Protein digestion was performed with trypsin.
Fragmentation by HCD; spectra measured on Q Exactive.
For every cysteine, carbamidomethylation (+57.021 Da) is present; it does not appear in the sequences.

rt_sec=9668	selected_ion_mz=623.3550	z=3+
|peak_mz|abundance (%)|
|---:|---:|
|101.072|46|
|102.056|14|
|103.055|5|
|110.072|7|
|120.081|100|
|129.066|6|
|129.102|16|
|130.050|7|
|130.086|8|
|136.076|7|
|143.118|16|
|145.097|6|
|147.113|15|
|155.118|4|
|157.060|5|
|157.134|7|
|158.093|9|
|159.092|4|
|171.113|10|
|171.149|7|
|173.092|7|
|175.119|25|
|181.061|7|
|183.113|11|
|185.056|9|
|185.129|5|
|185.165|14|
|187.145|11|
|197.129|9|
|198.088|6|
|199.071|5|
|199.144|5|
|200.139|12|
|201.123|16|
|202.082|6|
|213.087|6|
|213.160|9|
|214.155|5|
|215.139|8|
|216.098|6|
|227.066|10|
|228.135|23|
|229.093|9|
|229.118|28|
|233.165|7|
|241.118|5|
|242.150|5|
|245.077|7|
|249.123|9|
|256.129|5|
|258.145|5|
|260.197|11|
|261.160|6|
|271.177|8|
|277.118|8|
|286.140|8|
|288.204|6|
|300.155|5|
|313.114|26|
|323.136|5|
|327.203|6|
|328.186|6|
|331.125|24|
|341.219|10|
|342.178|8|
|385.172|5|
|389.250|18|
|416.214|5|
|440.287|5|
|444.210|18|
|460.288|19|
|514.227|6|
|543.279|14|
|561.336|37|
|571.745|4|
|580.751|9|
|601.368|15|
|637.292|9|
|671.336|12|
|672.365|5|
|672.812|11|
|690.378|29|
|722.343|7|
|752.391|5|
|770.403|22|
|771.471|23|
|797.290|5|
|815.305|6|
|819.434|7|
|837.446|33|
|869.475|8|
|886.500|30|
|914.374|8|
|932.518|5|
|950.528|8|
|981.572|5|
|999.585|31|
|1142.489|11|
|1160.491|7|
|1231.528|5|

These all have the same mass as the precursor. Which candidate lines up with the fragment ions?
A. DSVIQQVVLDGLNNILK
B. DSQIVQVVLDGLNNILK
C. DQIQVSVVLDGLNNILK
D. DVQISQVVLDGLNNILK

Pick B, DSQIVQVVLDGLNNILK.

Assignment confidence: 99%
Assigned peaks: 101.072 [Imm-Q]; 129.102 [y1-H2O]; 130.086 [y1-NH3]; 147.113 [y1]; 185.056 [b2-H2O]; 187.145 [y3^2]; 260.197 [y2]; 286.140 [internal LDG]; 313.114 [b3-H2O]; 327.203 [internal VQV]; 328.186 [internal VLD]; 331.125 [b3]; 341.219 [internal QIV]; 342.178 [internal LNN]; 416.214 [a4]; 440.287 [internal IVQV]; 444.210 [b4]; 543.279 [b5]; 601.368 [y5]; 671.336 [b6]; 752.391 [b7-H2O]; 770.403 [b7]; 771.471 [y7]; 869.475 [b8]; 886.500 [y8]; 981.572 [y9-H2O]; 999.585 [y9]